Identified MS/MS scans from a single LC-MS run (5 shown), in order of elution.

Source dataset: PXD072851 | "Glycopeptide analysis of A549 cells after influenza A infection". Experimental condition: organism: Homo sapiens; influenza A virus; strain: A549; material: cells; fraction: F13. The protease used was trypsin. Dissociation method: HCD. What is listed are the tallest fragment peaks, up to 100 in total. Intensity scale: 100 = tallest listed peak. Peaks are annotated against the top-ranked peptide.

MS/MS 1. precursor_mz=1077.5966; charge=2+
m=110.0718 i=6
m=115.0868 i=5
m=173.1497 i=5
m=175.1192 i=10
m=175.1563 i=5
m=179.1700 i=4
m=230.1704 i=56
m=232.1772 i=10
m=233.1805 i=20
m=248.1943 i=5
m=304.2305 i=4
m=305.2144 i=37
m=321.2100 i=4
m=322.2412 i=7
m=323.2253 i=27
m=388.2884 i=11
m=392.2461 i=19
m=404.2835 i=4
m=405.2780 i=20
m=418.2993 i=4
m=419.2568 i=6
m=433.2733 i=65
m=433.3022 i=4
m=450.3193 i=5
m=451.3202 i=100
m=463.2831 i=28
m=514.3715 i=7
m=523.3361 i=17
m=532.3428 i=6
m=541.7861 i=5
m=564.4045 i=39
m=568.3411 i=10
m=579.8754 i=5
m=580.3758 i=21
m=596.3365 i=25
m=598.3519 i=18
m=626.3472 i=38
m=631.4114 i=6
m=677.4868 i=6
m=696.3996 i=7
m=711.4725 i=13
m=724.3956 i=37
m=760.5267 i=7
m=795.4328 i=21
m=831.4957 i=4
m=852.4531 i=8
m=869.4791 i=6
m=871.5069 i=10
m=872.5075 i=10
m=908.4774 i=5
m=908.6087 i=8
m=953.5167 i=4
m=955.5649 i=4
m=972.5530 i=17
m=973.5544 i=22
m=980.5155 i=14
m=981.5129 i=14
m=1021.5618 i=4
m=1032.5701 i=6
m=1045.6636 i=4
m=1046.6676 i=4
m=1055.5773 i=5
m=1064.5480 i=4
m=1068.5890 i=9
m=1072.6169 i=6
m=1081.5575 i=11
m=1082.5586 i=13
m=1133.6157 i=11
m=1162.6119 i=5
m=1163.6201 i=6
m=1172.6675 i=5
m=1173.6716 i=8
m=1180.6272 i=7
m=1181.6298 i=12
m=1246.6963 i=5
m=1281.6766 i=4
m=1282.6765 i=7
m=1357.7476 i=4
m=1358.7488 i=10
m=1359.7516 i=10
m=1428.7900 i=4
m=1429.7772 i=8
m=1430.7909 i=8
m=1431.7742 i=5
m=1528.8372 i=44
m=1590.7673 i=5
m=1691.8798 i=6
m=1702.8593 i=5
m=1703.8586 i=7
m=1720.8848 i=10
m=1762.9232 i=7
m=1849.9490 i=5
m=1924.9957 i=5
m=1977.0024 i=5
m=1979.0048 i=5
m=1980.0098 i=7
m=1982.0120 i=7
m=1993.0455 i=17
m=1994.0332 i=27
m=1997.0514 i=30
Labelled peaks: {"cleaved tag": 305.2144, "a(1)": 405.2780, "b(1)": 433.2733, "y(1)": 451.3202, "y(2)": 564.4045, "a(2)": 568.3411, "b(2)": 596.3365, "a(3)": 696.3996, "y(3)": 711.4725, "b(3)": 724.3956, "b(4)": 795.4328, "b(5)": 852.4531, "y(4)": 871.5069, "y(4) 13C": 872.5075, "y(5)": 972.5530, "y(5) 13C": 973.5544, "b(6)": 980.5155, "b(6) 13C": 981.5129, "b(7)": 1081.5575, "b(7) 13C": 1082.5586, "b(8)-H2O": 1162.6119, "b(8)-H2O 13C": 1163.6201, "y(7)": 1172.6675, "y(7) 13C": 1173.6716, "b(8)": 1180.6272, "b(8) 13C": 1181.6298, "b(9)": 1281.6766, "b(9) 13C": 1282.6765, "y(9)": 1357.7476, "y(9) 13C": 1358.7488, "y(9) 13C2": 1359.7516, "y(10)": 1428.7900}
Assignment: (+304.21)-QYQAGQTVTC(+57.02)FLK(+304.21) picked at isotope +2
Estimated probability: 99%
Competing matches: -

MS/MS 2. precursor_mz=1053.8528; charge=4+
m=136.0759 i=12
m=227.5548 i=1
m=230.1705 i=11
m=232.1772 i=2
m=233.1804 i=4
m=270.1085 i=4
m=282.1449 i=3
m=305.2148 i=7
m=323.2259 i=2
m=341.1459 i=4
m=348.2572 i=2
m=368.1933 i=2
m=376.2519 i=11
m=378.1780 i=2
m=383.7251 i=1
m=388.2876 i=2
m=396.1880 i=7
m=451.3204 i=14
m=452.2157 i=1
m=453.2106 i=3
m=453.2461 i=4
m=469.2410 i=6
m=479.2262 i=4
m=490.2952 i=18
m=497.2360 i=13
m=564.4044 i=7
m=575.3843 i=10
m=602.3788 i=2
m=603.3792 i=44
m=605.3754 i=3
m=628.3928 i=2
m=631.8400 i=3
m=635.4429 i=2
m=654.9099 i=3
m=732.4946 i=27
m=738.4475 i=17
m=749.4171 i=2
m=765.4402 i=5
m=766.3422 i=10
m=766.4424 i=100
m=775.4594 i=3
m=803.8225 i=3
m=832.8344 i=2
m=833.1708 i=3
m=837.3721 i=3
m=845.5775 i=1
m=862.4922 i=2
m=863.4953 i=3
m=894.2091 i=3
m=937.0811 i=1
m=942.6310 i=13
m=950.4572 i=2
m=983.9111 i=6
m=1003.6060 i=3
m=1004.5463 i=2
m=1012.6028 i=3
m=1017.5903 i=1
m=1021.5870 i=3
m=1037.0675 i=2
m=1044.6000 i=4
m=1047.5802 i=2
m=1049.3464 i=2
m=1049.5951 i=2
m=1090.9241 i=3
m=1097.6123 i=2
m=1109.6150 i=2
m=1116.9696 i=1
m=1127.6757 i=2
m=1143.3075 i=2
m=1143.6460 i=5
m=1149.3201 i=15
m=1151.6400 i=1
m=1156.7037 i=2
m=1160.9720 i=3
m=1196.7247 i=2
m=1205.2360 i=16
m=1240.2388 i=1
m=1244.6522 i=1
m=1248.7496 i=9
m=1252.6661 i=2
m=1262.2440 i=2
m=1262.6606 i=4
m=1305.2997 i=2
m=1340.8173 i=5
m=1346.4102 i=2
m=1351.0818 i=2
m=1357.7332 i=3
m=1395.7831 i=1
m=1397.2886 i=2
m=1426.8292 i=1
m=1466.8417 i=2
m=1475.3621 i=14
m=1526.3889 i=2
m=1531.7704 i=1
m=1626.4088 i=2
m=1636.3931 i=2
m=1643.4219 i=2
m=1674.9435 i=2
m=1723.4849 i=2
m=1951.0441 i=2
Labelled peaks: {"imm Y": 136.0759, "int PGD": 270.1085, "int PPS": 282.1449, "cleaved tag": 305.2148, "int PGDA": 341.1459, "a(1)": 348.2572, "b(1)": 376.2519, "int PPSN": 396.1880, "y(1)": 451.3204, "b(2)": 490.2952, "int PPSNT": 497.2360, "y(2)": 564.4044, "a(3)": 575.3843, "b(3)": 603.3792, "y(3)": 635.4429, "y(4)": 732.4946, "a(4)": 738.4475, "b(4)-NH3": 749.4171, "b(4)": 766.4424, "y(18)^3+": 803.8225, "y(19)^3+": 832.8344, "y(19)^3+ 13C": 833.1708, "y(5)": 845.5775, "b(5)": 863.4953, "y(21)^3+": 894.2091, "y(6)": 942.6310, "y(24)^3+": 983.9111, "y(25)^3+": 1017.5903, "b(7)": 1047.5802, "parent-NH3^4+": 1049.3464, "parent-NH3^4+ 13C": 1049.5951, "y(28)^3+": 1116.9696, "y(29)^3+": 1149.3201, "y(17)^2+": 1156.7037, "y(18)-NH3^2+": 1196.7247, "y(18)^2+": 1205.2360, "y(19)-NH3^2+": 1240.2388, "b(9)-H2O": 1244.6522, "y(19)^2+": 1248.7496, "b(9)": 1262.6606, "y(20)^2+": 1305.2997, "y(21)^2+": 1340.8173, "y(23)^2+": 1426.8292, "y(24)-NH3^2+": 1466.8417, "y(24)^2+": 1475.3621, "b(12)": 1531.7704, "y(27)^2+": 1626.4088, "y(28)^2+": 1674.9435, "y(29)^2+": 1723.4849}
Assignment: (+304.21)-ANLYPPSNTPGDALSPGGGLRPNGQTK(+304.21)PLPALK(+304.21) picked at isotope +1
Estimated probability: 99%
Competing matches: -

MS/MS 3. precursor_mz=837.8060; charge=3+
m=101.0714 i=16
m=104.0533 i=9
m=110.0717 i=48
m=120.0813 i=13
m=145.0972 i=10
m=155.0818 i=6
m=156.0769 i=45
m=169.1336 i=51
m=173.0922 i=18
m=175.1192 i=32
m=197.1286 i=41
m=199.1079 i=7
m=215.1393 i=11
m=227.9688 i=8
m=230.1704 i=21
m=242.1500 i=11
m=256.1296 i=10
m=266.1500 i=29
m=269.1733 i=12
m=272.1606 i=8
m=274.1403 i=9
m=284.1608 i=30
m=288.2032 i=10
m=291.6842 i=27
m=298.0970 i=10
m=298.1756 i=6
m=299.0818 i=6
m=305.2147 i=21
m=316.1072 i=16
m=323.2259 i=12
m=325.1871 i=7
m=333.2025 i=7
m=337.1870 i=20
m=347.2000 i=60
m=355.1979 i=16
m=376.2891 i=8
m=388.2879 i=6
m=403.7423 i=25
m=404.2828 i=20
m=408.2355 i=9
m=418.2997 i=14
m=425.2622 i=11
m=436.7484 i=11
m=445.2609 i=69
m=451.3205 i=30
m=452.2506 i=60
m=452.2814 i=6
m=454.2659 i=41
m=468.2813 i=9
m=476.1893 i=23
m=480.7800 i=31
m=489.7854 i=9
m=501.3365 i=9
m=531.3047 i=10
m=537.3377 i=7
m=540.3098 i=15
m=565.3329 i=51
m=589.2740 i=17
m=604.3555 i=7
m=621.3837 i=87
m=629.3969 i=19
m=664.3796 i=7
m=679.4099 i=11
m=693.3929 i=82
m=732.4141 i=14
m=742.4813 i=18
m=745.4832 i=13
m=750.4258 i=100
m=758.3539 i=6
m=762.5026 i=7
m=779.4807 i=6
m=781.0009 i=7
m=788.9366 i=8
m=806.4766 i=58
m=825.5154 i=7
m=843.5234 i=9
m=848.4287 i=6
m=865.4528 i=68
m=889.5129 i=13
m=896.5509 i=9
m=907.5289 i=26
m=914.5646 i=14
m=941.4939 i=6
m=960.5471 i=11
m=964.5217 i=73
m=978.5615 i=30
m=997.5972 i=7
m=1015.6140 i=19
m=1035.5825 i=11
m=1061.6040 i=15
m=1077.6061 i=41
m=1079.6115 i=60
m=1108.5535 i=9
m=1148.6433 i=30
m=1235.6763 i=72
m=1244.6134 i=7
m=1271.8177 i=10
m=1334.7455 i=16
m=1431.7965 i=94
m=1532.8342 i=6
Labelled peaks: {"imm Q": 101.0714, "imm M": 104.0533, "imm H": 110.0717, "int TA-CO": 145.0972, "int TA-H2O": 155.0818, "int PV-CO": 169.1336, "int TA": 173.0922, "y(1)": 175.1192, "int PV": 197.1286, "int TP": 199.1079, "int LT": 215.1393, "int IQ": 242.1500, "int TAT-H2O": 256.1296, "int PVS-H2O": 266.1500, "int SAL": 272.1606, "int TAT": 274.1403, "int PVS": 284.1608, "y(2)": 288.2032, "int TPV": 298.1756, "cleaved tag": 305.2147, "int PVSA": 355.1979, "y(3)-NH3": 408.2355, "y(3)": 425.2622, "b(1)": 452.2506, "int PVSAL": 468.2813, "b(2)-CH4SO": 501.3365, "a(2)": 537.3377, "b(2)": 565.3329, "y(5)-NH3": 604.3555, "y(5)": 621.3837, "b(3)-CH4SO": 629.3969, "b(3)": 693.3929, "y(6)-H2O": 732.4141, "b(4)-CH4SO": 742.4813, "y(6)": 750.4258, "b(4)": 806.4766, "b(5)-CH4SO": 843.5234, "y(7)-NH3": 848.4287, "y(7)": 865.4528, "b(5)-H2O": 889.5129, "b(5)": 907.5289, "b(6)-CH4SO": 914.5646, "b(6)-H2O": 960.5471, "y(8)": 964.5217, "b(6)": 978.5615, "b(7)-CH4SO": 1015.6140, "b(7)-H2O": 1061.6040, "y(9)": 1077.6061, "b(7)": 1079.6115, "y(10)": 1148.6433, "y(11)": 1235.6763, "y(12)": 1334.7455, "y(13)": 1431.7965, "y(14)": 1532.8342}
Assignment: (+304.21)-M(+15.99)IQLTATPVSALVDEPVHIR picked at isotope +1
Estimated probability: 99%
Competing matches: -

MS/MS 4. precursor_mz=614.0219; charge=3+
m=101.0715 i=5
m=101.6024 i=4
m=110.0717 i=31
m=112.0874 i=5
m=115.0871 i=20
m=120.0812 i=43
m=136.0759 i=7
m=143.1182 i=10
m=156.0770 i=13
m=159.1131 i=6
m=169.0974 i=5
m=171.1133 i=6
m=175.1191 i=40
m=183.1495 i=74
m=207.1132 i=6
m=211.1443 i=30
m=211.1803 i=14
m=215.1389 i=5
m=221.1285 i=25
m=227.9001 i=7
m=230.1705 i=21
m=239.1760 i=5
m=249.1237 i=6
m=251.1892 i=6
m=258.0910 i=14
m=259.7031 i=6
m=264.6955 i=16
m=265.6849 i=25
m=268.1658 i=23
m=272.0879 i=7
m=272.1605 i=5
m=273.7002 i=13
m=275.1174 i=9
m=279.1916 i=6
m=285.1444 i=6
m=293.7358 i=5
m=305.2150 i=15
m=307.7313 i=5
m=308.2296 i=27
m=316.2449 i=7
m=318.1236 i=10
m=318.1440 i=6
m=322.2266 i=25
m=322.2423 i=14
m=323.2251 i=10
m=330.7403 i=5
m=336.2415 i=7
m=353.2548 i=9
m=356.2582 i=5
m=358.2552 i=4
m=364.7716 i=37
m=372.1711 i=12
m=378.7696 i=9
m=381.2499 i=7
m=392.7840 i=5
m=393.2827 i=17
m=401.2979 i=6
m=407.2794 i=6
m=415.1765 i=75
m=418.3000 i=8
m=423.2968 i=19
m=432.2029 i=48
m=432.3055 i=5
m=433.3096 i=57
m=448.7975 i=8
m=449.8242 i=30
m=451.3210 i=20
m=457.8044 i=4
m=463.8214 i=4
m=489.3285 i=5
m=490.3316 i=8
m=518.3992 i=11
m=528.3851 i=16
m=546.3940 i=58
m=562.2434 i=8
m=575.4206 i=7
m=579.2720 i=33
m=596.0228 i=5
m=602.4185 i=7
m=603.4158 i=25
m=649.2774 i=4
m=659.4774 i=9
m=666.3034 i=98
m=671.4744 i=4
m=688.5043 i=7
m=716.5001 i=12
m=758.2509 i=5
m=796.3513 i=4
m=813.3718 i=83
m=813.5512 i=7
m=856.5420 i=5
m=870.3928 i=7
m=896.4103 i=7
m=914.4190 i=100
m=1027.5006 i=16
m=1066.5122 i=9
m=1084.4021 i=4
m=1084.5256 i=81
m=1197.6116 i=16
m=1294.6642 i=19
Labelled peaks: {"imm R-NH3": 112.0874, "imm F": 120.0812, "int LG-CO": 143.1182, "int LG": 171.1133, "y(1)": 175.1191, "int LP-CO": 183.1495, "int LP": 211.1443, "int LT": 215.1389, "int TF-CO": 221.1285, "int TF": 249.1237, "int PC(+57.02)": 258.0910, "b(2)-H2O^2+": 264.6955, "int PLG": 268.1658, "int GLT": 272.1605, "b(2)^2+": 273.7002, "cleaved tag": 305.2150, "y(2)-NH3": 318.1236, "b(3)^2+": 322.2266, "b(4)^2+": 378.7696, "int LPLG": 381.2499, "b(5)^2+": 407.2794, "y(3)-NH3": 415.1765, "y(3)": 432.2029, "b(1)": 433.3096, "b(6)^2+": 463.8214, "a(2)": 518.3992, "b(2)-H2O": 528.3851, "b(2)": 546.3940, "y(4)-NH3": 562.2434, "y(4)": 579.2720, "y(5)-NH3": 649.2774, "y(5)": 666.3034, "y(6)-NH3": 796.3513, "y(6)": 813.3718, "b(5)": 813.5512, "y(7)-H2O": 896.4103, "y(7)": 914.4190, "y(8)": 1027.5006, "y(9)-H2O": 1066.5122, "y(9)": 1084.5256, "y(10)": 1197.6116, "y(11)": 1294.6642}
Assignment: (+304.21)-KLPLGLTFSFPC(+57.02)R
Estimated probability: 99%
Competing matches: -

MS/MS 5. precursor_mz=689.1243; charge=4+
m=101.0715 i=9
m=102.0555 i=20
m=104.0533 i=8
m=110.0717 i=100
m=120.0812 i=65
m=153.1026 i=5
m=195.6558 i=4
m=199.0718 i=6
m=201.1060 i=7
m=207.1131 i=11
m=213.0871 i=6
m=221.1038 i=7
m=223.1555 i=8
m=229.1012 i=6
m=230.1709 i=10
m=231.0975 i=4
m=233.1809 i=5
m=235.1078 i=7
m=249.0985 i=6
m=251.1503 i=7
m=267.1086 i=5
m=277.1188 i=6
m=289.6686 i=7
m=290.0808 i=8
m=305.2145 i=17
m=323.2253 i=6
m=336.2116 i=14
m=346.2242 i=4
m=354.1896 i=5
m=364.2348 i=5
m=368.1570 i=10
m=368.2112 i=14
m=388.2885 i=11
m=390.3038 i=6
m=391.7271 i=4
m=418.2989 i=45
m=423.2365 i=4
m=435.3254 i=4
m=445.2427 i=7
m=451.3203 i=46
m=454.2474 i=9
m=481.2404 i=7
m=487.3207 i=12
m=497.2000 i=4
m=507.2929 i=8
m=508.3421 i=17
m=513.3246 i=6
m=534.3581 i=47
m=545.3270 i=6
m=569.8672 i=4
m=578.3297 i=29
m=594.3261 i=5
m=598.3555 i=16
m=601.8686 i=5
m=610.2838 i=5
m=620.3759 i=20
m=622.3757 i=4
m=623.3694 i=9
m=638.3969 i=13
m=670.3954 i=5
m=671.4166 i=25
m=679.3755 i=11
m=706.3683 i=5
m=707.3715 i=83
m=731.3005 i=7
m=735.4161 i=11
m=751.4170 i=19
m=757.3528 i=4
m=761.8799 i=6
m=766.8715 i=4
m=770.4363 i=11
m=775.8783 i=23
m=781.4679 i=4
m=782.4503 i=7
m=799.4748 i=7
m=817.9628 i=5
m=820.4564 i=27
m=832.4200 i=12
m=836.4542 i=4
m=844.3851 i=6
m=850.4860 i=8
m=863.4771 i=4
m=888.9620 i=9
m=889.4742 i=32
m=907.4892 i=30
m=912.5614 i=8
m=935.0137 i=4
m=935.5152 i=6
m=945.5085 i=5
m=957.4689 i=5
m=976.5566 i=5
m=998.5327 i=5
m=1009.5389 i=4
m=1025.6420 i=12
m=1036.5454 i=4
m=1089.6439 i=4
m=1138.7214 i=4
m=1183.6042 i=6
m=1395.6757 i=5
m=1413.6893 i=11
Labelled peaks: {"imm Q": 101.0715, "imm E": 102.0555, "imm M": 104.0533, "imm H": 110.0717, "imm F": 120.0812, "int SF-CO": 207.1131, "int ET-H2O": 213.0871, "int HI-CO": 223.1555, "int ET": 231.0975, "int SF": 235.1078, "int EH-H2O": 249.0985, "int HI": 251.1503, "int EH": 267.1086, "int FE": 277.1188, "int C(+57.02)E": 290.0808, "cleaved tag": 305.2145, "y(3)-CH4SO^2+": 336.2116, "int HIL": 364.2348, "int TEH": 368.1570, "y(3)^2+": 368.2112, "a(1)": 390.3038, "b(1)": 418.2989, "y(1)": 451.3203, "int TEHI": 481.2404, "int ETEH": 497.2000, "y(6)-CH4SO^2+": 513.3246, "y(2)-CH4SO": 534.3581, "y(6)^2+": 545.3270, "y(7)-CH4SO^2+": 569.8672, "b(2)": 578.3297, "y(2)": 598.3555, "y(7)^2+": 601.8686, "y(8)-CH4SO^2+": 638.3969, "y(8)^2+": 670.3954, "y(3)-CH4SO": 671.4166, "a(3)": 679.3755, "b(3)": 707.3715, "y(3)": 735.4161, "b(10)-H2O^2+": 766.8715, "b(10)^2+": 775.8783, "y(4)-CH4SO": 799.4748, "b(4)": 820.4564, "b(11)^2+": 832.4200, "y(4)": 863.4771, "b(12)^2+": 888.9620, "b(5)-H2O": 889.4742, "b(5)": 907.4892, "y(5)-CH4SO": 912.5614, "b(13)^2+": 945.5085, "y(5)": 976.5566, "b(14)^2+": 1009.5389, "y(6)-CH4SO": 1025.6420, "b(6)-H2O": 1036.5454, "y(6)": 1089.6439, "y(7)-CH4SO": 1138.7214, "b(7)": 1183.6042, "b(9)-H2O": 1395.6757, "b(9)": 1413.6893}
Assignment: (+304.21)-IC(+57.02)ELSFETEHILLQHM(+15.99)K(+304.21) picked at isotope +1
Estimated probability: 99%
Competing matches: -